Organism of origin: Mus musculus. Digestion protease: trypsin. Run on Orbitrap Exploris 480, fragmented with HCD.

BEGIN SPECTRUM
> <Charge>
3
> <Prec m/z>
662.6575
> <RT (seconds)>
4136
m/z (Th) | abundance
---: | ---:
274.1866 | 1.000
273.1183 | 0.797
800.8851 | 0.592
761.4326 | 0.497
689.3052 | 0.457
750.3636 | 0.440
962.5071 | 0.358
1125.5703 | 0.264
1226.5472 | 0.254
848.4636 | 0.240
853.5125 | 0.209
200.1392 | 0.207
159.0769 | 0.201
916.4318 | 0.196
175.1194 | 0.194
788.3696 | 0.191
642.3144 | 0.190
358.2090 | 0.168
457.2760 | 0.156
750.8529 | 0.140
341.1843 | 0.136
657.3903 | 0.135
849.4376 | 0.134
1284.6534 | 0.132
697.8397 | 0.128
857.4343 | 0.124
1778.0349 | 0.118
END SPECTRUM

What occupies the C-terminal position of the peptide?
R, that is, arginine.

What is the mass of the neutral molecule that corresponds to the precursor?
From (m/z − 1.00728) × 3 we get 1984.951 Da.

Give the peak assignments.
y1 175.1194
y2 274.1866
y6 761.4326
y7 848.4636
y8 962.5071
y9 1125.5703
y13^2+ 750.3636
y14^2+ 800.8851
y15^2+ 857.4343
b2 159.0769
b3 273.1183
y12-H2O^2+ 697.8397

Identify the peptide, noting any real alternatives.
TGNITSEGTYNSPFKDVR
Reliability: 99%
Alternatives: none

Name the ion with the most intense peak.
m/z 274.1866: y2, the last 2 residues (VR), charge 1+.

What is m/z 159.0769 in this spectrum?
m/z 159.0769 represents b2, namely the first 2 residues (TG), charge 1+.